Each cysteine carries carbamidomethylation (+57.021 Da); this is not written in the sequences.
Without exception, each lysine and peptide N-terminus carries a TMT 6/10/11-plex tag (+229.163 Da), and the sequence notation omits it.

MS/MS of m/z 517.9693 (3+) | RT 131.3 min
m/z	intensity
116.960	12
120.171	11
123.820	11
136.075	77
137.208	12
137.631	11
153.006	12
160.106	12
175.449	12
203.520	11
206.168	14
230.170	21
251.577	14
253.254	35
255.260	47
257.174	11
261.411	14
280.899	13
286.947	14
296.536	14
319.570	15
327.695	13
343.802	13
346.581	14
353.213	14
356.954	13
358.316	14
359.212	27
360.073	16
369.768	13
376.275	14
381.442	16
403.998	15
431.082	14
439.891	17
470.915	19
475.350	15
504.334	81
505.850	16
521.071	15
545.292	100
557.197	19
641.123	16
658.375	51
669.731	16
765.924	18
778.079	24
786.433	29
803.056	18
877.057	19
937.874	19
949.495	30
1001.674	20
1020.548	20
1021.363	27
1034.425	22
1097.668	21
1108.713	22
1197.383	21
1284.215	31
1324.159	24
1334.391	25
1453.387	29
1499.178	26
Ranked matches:
1. EWIQYVQK (99%)
Mods: only the fixed ones
Molecular formula: C68[13C]8H116N14[15N]2O18
Explained intensity: 31%
Bond coverage: 7 of 7
Residues whose order the peaks leave open: none
Annotated peaks: imm Y (136.075); cleaved tag (230.170); b1 (359.212); y1 (376.275); y2 (504.334); b2 (545.292); b3 (658.375); b4 (786.433); b5 (949.495)

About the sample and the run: The biological source of the sample is Mytilus galloprovincialis. Conditions of this sample: run type: fraction series; material: hemocytes; tmt mix: 5 control and 5 Vibrio splendidus infected pools; fraction: high pH fraction 7. Digested with trypsin. Acquired on LTQ Orbitrap Elite.